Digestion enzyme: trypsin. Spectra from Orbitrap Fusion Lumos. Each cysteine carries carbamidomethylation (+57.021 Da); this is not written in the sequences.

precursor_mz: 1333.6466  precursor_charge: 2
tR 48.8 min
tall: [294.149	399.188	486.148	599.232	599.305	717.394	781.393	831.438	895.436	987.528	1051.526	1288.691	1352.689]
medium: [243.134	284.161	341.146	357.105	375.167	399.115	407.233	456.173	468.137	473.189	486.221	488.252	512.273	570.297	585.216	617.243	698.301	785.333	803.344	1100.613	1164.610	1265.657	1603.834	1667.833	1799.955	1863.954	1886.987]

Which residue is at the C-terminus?
The residue is lysine (K).

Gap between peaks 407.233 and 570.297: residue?
Delta = 163.064; match: tyrosine (Y) (residue mass 163.063).

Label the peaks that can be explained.
294.149 (y2 +M(ox)K); 407.233 (y3 +L); 570.297 (y4 +Y); 781.393 (y6 +PN); 895.436 (y7 +N); 1051.526 (y9 +GV); 1164.610 (y10 +L); 1265.657 (y11 +T); 1352.689 (y12 +S); 1667.833 (y15 +SDI); 1863.954 (y17 +PV); 243.134 (b2 +IE); 473.189 (b4 +DD); 617.243 (b6 +GS); 803.344 (b8 +VS); 717.394 (y6-CH4SO); 831.438 (y7-CH4SO); 987.528 (y9-CH4SO); 1100.613 (y10-CH4SO); 1288.691 (y12-CH4SO); 1603.834 (y15-CH4SO); 1799.955 (y17-CH4SO); 1886.987 (y18-CH4SO); 599.232 (b6-H2O); 698.301 (b7-H2O); 785.333 (b8-H2O); 284.161 (VSP internal); 375.167 (PNY internal); 399.188 (PVSD internal); 488.252 (PNYL internal); 512.273 (PVSDI internal); 599.305 (PVSDIS internal)

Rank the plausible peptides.
IEDDGSVSPVSDISTLGVNPNYLM(ox)K (confident)

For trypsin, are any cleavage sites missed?
None present.

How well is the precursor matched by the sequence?
m/z (calc) = 1333.6469; error = -0.2 ppm.

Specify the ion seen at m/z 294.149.
The ion at m/z 294.149 is y2, corresponding to the last 2 residues (MK), charge 1+.